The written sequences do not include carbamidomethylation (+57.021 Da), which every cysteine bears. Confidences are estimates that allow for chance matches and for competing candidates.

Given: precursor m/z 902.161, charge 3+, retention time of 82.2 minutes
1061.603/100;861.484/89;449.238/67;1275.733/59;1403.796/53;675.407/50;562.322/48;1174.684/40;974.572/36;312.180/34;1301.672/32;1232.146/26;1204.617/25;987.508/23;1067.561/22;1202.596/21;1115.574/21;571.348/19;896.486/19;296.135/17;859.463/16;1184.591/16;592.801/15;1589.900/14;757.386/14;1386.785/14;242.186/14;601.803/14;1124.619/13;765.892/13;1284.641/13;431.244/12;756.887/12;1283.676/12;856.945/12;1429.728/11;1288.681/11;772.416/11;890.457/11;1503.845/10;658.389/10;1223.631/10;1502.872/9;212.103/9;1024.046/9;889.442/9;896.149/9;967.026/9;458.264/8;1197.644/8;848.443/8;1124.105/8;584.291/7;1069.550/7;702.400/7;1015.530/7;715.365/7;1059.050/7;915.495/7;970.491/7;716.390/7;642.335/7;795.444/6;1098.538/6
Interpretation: KLSELSNSQQSVQTLSLWLIHHR
P(correct): 0.99
Close rivals: -
PTMs: none | Theoretical neutral mass: 2703.4456 Da | Bond coverage: 20 of 22 | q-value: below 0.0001 | Precursor neutral mass: 2703.461 Da
Fragment assignments: 242.186 = b2; 312.180 = y2; 431.244 = y6++; 449.238 = y3; 458.264 = b4; 562.322 = y4; 571.348 = b5; 592.801 = b11-H2O++; 601.803 = b11++; 642.335 = b12-H2O++; 658.389 = b6; 675.407 = y5; 702.400 = y11++; 715.365 = b13++; 756.887 = b14-H2O++; 757.386 = b14-NH3++; 765.892 = b14++; 772.416 = b7; 795.444 = y13++; 856.945 = b16-H2O++; 859.463 = b8; 861.484 = y6; 896.149 = parent-H2O+++; 896.486 = parent-NH3+++; 967.026 = y16++; 970.491 = b9-NH3; 974.572 = y7; 987.508 = b9; 1015.530 = b18++; 1024.046 = y17++; 1059.050 = y18-NH3++; 1061.603 = y8; 1067.561 = y18++; 1098.538 = b10-NH3; 1115.574 = b10; 1124.105 = y19++; 1174.684 = y9; 1184.591 = b11-H2O; 1202.596 = b11; 1223.631 = y21-NH3++; 1232.146 = y21++; 1275.733 = y10; 1283.676 = b12-H2O; 1284.641 = b12-NH3; 1288.681 = y22++; 1301.672 = b12; 1386.785 = y11-NH3; 1403.796 = y11; 1429.728 = b13; 1502.872 = y12; 1589.900 = y13

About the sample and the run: Organism of origin: Homo sapiens. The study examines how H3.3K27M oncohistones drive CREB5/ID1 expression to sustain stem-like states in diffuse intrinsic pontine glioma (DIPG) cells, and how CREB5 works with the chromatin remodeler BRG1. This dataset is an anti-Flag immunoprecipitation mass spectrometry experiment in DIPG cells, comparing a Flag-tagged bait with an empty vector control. Conditions of this sample: material: cells; extract: anti-Flag immunoprecipitation. The protein sample was treated with trypsin for digestion. Which instrument and fragmentation? Q Exactive HF and HCD.